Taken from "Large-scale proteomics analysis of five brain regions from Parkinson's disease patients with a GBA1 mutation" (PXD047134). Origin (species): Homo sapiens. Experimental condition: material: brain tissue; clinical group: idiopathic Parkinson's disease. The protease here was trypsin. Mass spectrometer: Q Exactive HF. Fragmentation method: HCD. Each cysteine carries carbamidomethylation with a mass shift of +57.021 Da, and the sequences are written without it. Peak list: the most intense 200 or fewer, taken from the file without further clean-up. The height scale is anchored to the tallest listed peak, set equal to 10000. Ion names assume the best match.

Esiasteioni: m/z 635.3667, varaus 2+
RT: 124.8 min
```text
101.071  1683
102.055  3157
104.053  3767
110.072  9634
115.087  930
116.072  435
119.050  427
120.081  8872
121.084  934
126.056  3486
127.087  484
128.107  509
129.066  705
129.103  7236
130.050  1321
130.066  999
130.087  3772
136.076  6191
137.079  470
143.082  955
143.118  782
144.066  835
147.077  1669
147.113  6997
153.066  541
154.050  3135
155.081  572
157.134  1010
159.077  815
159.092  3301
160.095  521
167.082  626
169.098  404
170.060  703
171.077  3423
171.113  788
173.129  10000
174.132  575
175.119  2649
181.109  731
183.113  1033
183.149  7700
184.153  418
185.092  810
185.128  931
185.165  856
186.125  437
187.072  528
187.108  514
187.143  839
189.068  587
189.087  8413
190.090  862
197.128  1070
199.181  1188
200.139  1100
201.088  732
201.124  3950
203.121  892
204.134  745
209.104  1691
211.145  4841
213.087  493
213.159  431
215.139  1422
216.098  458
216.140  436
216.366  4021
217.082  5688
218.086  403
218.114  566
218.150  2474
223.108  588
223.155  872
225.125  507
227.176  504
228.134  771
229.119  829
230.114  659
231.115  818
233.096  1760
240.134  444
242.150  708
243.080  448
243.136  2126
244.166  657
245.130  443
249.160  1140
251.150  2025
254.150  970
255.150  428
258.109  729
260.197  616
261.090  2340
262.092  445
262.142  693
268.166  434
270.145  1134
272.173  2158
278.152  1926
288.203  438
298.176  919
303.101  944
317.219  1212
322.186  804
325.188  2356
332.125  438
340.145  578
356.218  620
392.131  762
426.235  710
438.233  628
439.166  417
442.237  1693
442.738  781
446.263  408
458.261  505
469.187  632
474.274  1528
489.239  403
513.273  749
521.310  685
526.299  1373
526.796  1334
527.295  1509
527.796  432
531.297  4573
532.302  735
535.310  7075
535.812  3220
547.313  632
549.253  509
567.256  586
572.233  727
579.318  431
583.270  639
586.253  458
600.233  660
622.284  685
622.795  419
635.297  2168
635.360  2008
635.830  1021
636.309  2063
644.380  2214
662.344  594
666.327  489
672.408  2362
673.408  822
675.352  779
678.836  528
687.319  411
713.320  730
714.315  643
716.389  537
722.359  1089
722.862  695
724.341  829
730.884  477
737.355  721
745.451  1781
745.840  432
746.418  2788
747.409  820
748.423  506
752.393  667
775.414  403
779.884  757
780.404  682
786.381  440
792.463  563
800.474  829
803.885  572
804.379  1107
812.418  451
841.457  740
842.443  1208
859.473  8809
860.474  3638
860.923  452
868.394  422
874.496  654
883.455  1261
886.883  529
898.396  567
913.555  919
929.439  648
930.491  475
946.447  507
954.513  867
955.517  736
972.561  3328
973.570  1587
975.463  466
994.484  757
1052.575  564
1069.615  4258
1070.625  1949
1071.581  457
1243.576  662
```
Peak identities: imm(M) at 104.053 | y1-H2O at 129.103 | y1-NH3 at 130.087 | y1 at 147.113 | a2 at 173.129 | a2+i at 174.132 | b2-H2O at 183.113 | b2 at 201.124 | int. GPV at 254.150 | int. LGP at 268.166 | y2 at 278.152 | b3 at 298.176 | int. PLN at 325.188 | int. PLNT at 426.235 | y4 at 474.274 | y10-H2O(2+) at 526.299 | y10-H2O(2+)+i at 526.796 | y10-H2O(2+)+2i at 527.295 | y10-H2O(2+)+3i at 527.796 | y5 at 531.297 | y5+i at 532.302 | y10(2+) at 535.310 | y10(2+)+i at 535.812 | y6 at 644.380 | y8-H2O at 841.457 | y8-NH3 at 842.443 | y8 at 859.473 | y8+i at 860.474 | y9 at 972.561 | y9+i at 973.570 | y10-NH3 at 1052.575 | y10 at 1069.615 | y10+i at 1070.625
Peptide: SLPLNTLGPVMK [0.99]
Modifications: none
Explained intensity: 32%
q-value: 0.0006
Termini: one end was not made by the enzyme
Stretches of unproven order: S1-L2, N5-T6, P9-V10